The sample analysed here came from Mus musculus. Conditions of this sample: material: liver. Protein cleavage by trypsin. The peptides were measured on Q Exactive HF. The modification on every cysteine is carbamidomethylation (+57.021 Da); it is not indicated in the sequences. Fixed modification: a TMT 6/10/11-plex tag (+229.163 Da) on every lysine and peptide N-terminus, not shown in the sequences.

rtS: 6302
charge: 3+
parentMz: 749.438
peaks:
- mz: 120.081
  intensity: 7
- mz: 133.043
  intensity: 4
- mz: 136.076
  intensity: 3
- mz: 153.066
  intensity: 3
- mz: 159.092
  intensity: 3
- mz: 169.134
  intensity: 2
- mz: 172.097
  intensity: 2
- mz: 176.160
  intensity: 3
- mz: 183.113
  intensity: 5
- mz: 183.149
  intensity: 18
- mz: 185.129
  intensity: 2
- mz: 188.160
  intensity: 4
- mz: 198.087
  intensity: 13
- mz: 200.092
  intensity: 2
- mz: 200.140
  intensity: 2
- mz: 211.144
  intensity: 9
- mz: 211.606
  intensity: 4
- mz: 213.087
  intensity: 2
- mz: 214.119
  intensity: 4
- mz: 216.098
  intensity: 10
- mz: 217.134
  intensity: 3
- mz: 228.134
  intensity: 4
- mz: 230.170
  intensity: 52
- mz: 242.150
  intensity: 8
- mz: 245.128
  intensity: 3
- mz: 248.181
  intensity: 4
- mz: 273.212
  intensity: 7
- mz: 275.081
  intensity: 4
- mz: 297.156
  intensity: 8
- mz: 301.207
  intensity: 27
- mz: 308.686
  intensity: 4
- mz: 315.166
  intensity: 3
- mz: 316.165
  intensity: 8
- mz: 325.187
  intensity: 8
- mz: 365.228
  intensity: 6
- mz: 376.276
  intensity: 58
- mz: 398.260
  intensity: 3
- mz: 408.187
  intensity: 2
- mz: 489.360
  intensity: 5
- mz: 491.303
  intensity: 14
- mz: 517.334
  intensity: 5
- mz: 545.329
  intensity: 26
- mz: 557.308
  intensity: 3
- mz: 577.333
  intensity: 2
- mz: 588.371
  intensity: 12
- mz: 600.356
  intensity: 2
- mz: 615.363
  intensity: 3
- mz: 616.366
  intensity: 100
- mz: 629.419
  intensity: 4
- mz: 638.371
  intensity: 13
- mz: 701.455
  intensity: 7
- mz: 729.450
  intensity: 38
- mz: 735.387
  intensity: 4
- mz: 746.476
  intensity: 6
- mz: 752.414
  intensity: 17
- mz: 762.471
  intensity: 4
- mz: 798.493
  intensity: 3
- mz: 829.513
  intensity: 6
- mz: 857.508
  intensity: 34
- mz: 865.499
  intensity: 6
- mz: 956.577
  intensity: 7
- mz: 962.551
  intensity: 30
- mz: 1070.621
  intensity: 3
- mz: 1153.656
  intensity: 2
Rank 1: APFALQVNTLPLNFDK (firm, 99%)
PTMs: only the fixed ones
Calculated mass: 2245.2876 Da
Intensity explained: 87%
Bonds covered: 14 of 15
Protein match: Pregnancy zone protein (Pzp, Q61838)
Location: 1358-1373
Protein's organism: Mus musculus
Peaks accounted for: 120.081 imm F, 183.149 int LP-CO, 185.129 int AL, 198.087 int NT-H2O, 200.140 int QV-CO, 211.144 int LP, 214.119 int VN, 216.098 int NT, 217.134 int PF-CO, 228.134 int QV, 230.170 intact tag, 242.150 int LQ, 245.128 int PF, 273.212 a1, 297.156 int VNT-H2O, 301.207 b1, 315.166 int VNT, 316.165 int PFA, 325.187 int PLN, 376.276 y1, 398.260 b2, 491.303 y2, 517.334 a3, 545.329 b3, 557.308 int PFALQ, 588.371 a4, 616.366 b4, 638.371 y3, 701.455 a5, 729.450 b5, 735.387 y4-NH3, 752.414 y4, 829.513 a6, 857.508 b6, 865.499 y5, 956.577 b7, 962.551 y6, 1070.621 b8, 1153.656 b9-H2O